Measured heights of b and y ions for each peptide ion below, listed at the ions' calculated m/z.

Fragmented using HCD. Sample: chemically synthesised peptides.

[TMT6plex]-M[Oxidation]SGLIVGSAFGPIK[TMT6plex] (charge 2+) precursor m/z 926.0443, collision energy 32
{1475.813, 16} b13
{1474.883, 19} y13
{1387.851, 16} y12
{1330.830, 6} y11
{1265.676, 10} b11
{1217.745, 29} y10
{1208.655, 13} b10
{1104.661, 67} y9
{1061.586, 14} b9
{1005.593, 93} y8
{990.549, 11} b8
{948.572, 22} y7
{903.517, 10} b7
{861.540, 41} y6
{846.496, 33} b6
{790.502, 46} y5
{747.427, 42} b5
{643.434, 76} y4
{634.343, 32} b4
{586.413, 45} y3
{521.259, 8} b3
{489.360, 5} y2
{464.238, 8} b2
{377.206, 21} b1
{376.276, 100} y1

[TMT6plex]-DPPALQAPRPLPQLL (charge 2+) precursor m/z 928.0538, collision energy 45
{1510.910, 34} y14
{1413.858, 7} y13
{1316.805, 5} y12
{1245.768, 5} y11
{1132.684, 6} y10
{1019.572, 2} b8
{1004.625, 8} y9
{933.588, 11} y8
{922.520, 6} b7
{851.482, 9} b6
{723.424, 9} b5
{680.434, 3} y6
{610.340, 13} b4
{470.297, 15} y4
{442.250, 8} b2
{345.197, 100} b1
{132.102, 2} y1

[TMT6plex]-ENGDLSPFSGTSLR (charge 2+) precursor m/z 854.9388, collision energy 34
{1421.675, 2} b12
{1350.665, 15} y13
{1334.643, 3} b11
{1236.622, 8} y12
{1233.595, 2} b10
{1179.600, 3} y11
{1176.573, 5} b9
{1089.541, 8} b8
{1064.573, 55} y10
{951.489, 18} y9
{864.457, 31} y8
{845.420, 65} b6
{767.405, 4} y7
{758.388, 25} b5
{645.304, 100} b4
{620.336, 6} y6
{533.304, 8} y5
{530.277, 7} b3
{476.283, 2} y4
{473.256, 13} b2
{375.235, 5} y3
{359.213, 39} b1
{288.203, 7} y2
{175.119, 42} y1

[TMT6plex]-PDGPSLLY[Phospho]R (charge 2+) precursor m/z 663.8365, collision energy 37
{1000.450, 4} y8
{909.524, 18} b7
{885.423, 85} y7
{828.402, 9} y6
{796.440, 25} b6
{731.349, 6} y5
{683.356, 20} b5
{644.317, 4} y4
{531.233, 5} y3
{499.271, 14} b3
{442.250, 100} b2
{418.149, 6} y2
{175.119, 41} y1

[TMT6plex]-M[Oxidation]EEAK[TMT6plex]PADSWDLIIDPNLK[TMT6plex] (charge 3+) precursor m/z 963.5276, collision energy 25
{1825.990, 1} y14
{1542.873, 12} y11
{1269.762, 4} y9
{1257.154, 5} b18++
{1256.689, 2} y18++
{1200.611, 2} b17++
{1192.167, 2} y17++
{1154.735, 16} y8
{1127.646, 3} y16++
{1095.064, 100} b15++
{1092.127, 1} y15++
{1063.586, 16} b5
{1041.651, 9} y7
{1037.550, 31} b14++
{981.008, 47} b13++
{928.567, 28} y6
{924.466, 26} b12++
{913.498, 4} y14++
{867.924, 37} b11++
{815.482, 23} y5
{810.411, 7} b10++
{717.371, 4} b9++
{706.328, 1} b4
{700.456, 87} y4
{673.855, 48} b8++
{635.291, 2} b3
{616.341, 3} b7++
{532.297, 8} b5++
{506.248, 2} b2
{489.360, 2} y2
{377.206, 1} b1
{376.276, 6} y1
{350.731, 2} y4++

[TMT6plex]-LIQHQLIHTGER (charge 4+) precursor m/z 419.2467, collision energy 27
{825.458, 5} y7
{721.456, 7} b4
{712.374, 7} y6
{606.874, 2} b8++
{599.290, 18} y5
{584.397, 45} b3
{545.791, 27} y9++
{538.345, 23} b7++
{500.623, 5} b11+++
{481.803, 70} b6++
{477.262, 14} y8++
{462.231, 86} y4
{456.338, 59} b2
{438.601, 5} b9+++
{425.261, 100} b5++
{413.233, 16} y7++
{404.919, 20} b8+++
{364.197, 18} y9+++
{361.232, 23} b4++
{361.183, 50} y3
{356.690, 7} y6++
{343.254, 39} b1
{304.162, 5} y2
{300.148, 32} y5++
{231.619, 14} y4++
{175.119, 16} y1

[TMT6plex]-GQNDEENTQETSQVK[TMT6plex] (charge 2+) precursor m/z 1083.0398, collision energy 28
{1789.804, 12} b14
{1521.759, 40} y11
{1392.717, 12} y10
{1374.597, 28} b10
{1263.674, 19} y9
{1245.554, 11} b9
{1149.631, 8} y8
{1117.496, 14} b8
{1048.584, 17} y7
{1016.448, 19} b7
{920.525, 12} y6
{902.405, 35} b6
{791.482, 39} y5
{773.363, 24} b5
{690.435, 24} y4
{644.320, 90} b4
{603.403, 20} y3
{529.293, 11} b3
{475.344, 36} y2
{415.250, 17} b2
{376.276, 100} y1
{287.192, 10} b1

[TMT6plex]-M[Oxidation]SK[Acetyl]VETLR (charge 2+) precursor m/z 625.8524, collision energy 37
{874.499, 15} y7
{862.454, 4} b5
{787.467, 22} y6
{733.412, 6} b4
{634.343, 10} b3
{617.362, 17} y5
{518.293, 6} y4
{389.251, 39} y3
{377.206, 6} b1
{367.209, 3} b4++
{288.203, 13} y2
{175.119, 100} y1